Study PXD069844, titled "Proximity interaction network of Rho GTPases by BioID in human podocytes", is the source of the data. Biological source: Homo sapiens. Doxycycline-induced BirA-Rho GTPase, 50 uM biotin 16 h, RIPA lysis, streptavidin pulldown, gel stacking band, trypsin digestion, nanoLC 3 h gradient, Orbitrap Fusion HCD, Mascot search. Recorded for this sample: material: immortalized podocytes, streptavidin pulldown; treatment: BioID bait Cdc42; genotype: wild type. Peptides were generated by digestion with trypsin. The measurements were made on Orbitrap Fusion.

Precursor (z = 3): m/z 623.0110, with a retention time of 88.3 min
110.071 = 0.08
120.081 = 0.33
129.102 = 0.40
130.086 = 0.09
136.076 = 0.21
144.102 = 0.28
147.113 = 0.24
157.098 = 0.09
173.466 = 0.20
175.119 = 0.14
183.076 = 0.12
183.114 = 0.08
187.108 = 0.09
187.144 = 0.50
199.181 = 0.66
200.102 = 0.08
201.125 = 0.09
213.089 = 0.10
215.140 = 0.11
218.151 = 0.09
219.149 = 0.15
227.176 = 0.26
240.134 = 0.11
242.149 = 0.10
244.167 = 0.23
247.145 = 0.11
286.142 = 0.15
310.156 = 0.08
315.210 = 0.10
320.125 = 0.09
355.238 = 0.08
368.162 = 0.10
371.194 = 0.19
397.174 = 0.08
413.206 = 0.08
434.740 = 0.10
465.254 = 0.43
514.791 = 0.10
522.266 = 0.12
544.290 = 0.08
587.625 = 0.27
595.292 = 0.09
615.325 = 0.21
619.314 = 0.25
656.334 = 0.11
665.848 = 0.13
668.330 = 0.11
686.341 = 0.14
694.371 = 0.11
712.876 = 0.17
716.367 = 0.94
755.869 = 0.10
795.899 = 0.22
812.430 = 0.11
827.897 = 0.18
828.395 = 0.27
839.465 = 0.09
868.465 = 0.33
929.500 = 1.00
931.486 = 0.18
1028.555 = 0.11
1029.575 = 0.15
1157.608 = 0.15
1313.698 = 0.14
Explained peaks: 129.10 is y1-H2O, 130.09 is y1-NH3, 147.11 is y1, 199.18 is a2, 227.18 is b2, 244.17 is y2, 286.14 is int(GVE), 355.24 is b3, 371.19 is int(PSK[Carboxymethyl]), 413.21 is int(EVPS), 465.25 is y8^2, 514.79 is y9^2, 686.34 is int(PSK[Carboxymethyl]DSL), 712.88 is y13-NH3^2, 812.43 is b15^2, 839.47 is b8, 868.47 is y16-H2O^2, 929.50 is y8, 1028.56 is y9, 1157.61 is y10, 1313.70 is y12
Peptide call: LLQAQGVEVPSK[Carboxymethyl]DSLPK
Certainty: 70%